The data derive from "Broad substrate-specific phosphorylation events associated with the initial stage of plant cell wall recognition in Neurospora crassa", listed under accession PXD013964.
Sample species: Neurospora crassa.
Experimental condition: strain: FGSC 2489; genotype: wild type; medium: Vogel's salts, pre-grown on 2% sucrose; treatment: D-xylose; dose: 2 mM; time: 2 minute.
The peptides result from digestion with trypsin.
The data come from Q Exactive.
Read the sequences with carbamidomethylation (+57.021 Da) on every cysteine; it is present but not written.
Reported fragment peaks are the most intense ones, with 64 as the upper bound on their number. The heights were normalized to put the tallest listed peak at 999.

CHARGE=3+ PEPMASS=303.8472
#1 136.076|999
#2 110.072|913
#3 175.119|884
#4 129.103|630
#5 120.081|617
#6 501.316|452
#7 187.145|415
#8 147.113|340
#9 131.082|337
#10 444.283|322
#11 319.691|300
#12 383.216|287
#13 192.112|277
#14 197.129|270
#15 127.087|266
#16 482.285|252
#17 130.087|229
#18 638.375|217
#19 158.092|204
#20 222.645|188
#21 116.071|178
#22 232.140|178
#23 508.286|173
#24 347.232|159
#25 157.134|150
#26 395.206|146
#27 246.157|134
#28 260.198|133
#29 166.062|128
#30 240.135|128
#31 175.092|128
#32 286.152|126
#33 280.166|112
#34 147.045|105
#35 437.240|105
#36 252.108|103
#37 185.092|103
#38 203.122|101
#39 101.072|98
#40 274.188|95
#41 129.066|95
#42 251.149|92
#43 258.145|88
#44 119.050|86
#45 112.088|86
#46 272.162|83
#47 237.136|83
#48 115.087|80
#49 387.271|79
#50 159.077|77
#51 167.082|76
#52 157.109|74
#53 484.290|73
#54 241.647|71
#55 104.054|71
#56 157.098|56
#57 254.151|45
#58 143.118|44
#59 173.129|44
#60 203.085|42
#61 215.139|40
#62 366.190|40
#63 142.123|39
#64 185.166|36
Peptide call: SAIHNLVR
Match confidence: 99%
PTMs: none | Elemental formula: C39H68N14O11 | Calculated monoisotopic mass: 908.5192 Da | Bond coverage: 6 of 7 | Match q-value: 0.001 | Neutral mass: 908.520 Da
Matched peaks:
  110.072 imm. H
  112.088 imm. R-NH3
  131.082 a(2)+
  157.109 y(1)-H2O+
  158.092 y(1)-NH3+
  159.077 b(2)+
  175.119 y(1)+
  254.151 b(3)-H2O+
  272.162 b(3)+
  274.188 y(2)+
  319.691 y(5)++
  387.271 y(3)+
  484.290 y(4)-NH3+
  501.316 y(4)+
  638.375 y(5)+